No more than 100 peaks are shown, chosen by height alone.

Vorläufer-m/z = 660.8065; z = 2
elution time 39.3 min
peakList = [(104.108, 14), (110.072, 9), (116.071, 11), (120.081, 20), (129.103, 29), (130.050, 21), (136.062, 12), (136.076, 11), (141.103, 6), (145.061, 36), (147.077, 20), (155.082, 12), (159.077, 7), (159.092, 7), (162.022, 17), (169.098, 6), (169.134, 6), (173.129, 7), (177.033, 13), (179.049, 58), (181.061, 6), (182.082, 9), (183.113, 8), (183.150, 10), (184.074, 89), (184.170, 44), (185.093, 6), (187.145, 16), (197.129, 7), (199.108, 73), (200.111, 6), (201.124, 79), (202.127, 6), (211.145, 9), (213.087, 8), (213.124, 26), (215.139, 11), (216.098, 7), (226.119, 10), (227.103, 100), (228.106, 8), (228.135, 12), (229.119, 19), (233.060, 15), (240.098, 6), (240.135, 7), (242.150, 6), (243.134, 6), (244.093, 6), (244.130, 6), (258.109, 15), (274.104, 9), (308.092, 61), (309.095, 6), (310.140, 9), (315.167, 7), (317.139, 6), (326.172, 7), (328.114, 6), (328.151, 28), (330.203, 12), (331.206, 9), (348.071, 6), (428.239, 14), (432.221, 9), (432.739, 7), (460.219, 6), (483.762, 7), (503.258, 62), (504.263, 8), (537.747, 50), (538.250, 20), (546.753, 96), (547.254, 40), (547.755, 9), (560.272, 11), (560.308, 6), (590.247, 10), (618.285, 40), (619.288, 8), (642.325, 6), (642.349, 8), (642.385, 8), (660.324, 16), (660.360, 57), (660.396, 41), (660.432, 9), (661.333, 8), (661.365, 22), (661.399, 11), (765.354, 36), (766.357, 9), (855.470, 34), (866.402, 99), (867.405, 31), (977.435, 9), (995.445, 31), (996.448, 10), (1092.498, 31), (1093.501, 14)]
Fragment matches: 147.077 = y(1) +Q | 432.221 = y(3) +RE | 503.258 = y(4) +A | 618.285 = y(5) +D | 765.354 = y(6) +F | 866.402 = y(7) +T | 995.445 = y(8) +E | 1092.498 = y(9) +P | 546.753 = y(9)++ | 229.119 = b(2) +DL | 326.172 = b(3) +P | 130.050 = y(1)-NH3 | 258.109 = y(2)-H2O | 977.435 = y(8)-H2O | 537.747 = y(9)-H2O++ | 201.124 = a(2) | 310.140 = int PET-H2O | 328.151 = int PET | 590.247 = int PETFD | 120.081 = imm(F) | 202.127 = a(2) isotope | 504.263 = y(4) isotope | 538.250 = y(9)-H2O++ isotope | 547.254 = y(9)++ isotope | 547.755 = y(9)++ 2nd isotope | 619.288 = y(5) isotope | 766.357 = y(6) isotope | 867.405 = y(7) isotope | 996.448 = y(8) isotope | 1093.501 = y(9) isotope
Peptide call: DLPETFDAREQ
Reliability: 0.99
Modified residues: none; Chemical formula: C56H85N15O22; Error: -0.7 ppm; Matched intensity: 42%; Bond coverage: 8 of 10; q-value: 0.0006; Protein: Cathepsin B (Ctsb, P10605); Residues: 79-89; Taxon: Mus musculus; Precursor neutral mass: 1319.598 Da

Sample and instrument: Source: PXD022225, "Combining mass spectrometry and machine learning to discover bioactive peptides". In terms of species, the sample is from Mus musculus. No enzymatic digestion preceded the measurement of these peptides. The method of fragmentation was HCD.